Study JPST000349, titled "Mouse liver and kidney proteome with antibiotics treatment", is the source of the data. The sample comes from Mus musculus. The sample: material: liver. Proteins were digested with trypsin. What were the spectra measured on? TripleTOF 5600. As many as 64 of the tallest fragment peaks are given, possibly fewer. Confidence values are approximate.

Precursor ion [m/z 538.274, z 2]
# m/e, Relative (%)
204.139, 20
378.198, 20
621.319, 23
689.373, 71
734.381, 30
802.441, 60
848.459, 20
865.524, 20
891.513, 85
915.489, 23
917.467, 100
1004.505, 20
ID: ASDLENWIK (99%)
Mods: none | Molecular formula: C48H74N12O16 | Matched intensity: 51% | Species: Mus musculus | Order taken from the database: E5-K9
Assigned peaks: y7+ at 917.467, y5+ at 689.373, y6+ at 802.441, y8+ at 1004.505